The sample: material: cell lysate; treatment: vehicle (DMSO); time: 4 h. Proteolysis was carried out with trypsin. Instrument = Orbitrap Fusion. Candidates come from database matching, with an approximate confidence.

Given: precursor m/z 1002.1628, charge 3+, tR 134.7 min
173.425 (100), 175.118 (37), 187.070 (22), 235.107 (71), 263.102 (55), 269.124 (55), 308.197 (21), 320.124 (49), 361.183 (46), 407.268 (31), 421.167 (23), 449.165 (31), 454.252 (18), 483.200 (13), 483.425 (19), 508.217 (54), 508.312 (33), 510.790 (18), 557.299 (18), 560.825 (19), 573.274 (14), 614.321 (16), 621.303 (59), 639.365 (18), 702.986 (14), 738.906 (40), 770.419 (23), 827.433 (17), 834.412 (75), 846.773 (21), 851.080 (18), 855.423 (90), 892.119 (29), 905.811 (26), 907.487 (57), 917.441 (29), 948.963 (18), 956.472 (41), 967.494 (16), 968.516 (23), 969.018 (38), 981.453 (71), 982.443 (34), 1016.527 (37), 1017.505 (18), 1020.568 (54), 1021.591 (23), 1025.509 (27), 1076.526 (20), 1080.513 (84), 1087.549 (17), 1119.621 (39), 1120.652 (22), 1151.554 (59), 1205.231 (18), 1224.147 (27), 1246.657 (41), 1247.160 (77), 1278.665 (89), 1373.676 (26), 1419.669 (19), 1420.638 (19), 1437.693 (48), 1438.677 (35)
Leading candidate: DFGEPPLVTPSSQIVGTQAVM(+15.99)NVIM(+15.99)GER, probability 99%
Modifications: oxidation on M21 and oxidation on M25 | Formula: C129H210N34O44S2 | Cleavages seen: 14 of 27 | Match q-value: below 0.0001
Assignments: {"175.118": "y1+", "187.070": "int(GE)", "235.107": "a2+", "263.102": "b2+", "308.197": "int(PPL)", "320.124": "b3+", "361.183": "y3+", "407.268": "int(PPLV)", "449.165": "b4+", "508.217": "y4+", "508.312": "int(PPLVT)", "621.303": "y5+", "770.419": "y7-CH4SO+", "827.433": "a8+", "834.412": "y7+", "855.423": "b8+", "956.472": "b9+", "981.453": "y8+", "1080.513": "y9+", "1087.549": "y10-CH4SO+", "1151.554": "y10+", "1246.657": "y24-CH4SO++", "1247.160": "y24-CH4SO++ 13C", "1278.665": "y24++", "1373.676": "y13-CH4SO+", "1419.669": "y13-H2O+", "1437.693": "y13+"}